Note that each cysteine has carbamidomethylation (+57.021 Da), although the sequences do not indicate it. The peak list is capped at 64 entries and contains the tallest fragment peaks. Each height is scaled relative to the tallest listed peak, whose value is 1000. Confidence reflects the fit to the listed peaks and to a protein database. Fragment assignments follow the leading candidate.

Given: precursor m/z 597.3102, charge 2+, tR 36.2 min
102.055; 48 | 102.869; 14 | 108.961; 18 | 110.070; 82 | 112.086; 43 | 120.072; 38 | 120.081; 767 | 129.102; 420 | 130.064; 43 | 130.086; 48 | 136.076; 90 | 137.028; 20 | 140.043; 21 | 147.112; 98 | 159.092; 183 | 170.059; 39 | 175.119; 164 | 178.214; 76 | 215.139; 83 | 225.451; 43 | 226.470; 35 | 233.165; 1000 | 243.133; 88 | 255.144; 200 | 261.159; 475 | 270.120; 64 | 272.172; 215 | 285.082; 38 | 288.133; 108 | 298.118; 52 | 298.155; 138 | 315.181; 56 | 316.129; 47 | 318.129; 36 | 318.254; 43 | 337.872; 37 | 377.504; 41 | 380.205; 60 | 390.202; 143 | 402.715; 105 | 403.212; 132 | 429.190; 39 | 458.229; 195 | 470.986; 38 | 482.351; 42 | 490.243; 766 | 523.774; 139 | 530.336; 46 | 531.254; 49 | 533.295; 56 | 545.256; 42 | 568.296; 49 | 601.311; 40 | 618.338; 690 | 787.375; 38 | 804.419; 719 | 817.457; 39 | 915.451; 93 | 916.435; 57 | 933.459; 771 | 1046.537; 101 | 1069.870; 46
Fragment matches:
233.165: a2
933.459: y7
120.081: imm F
490.243: y4
804.419: y6
618.338: y5
261.159: b2
272.172: y2
255.144: y2-NH3
458.229: y7-H2O^2
159.092: imm W
175.119: y1
390.202: b3
523.774: y8^2
403.212: y3
288.133: int(EW-CO)
402.715: y6^2
1046.537: y8
915.451: y7-H2O
243.133: int(LE)
215.139: int(LE-CO)
916.435: y7-NH3
315.181: int(WK)
298.118: int(EW-H2O)
531.254: int(EWKS)
102.055: imm E
316.129: int(EW)
112.086: imm R-NH3
601.311: y5-NH3
Proposed sequence: FLEWKSMPR 0.99
Chemical formula: C56H84N14O13S; Monoisotopic mass: 1192.6063 Da; Mass error: -0.4 ppm; Bond coverage: 8 of 8; Observed mass: 1192.606 Da; Order not shown by the fragments: none

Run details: Fragmentation: HCD. These are synthetic peptides, not a digest.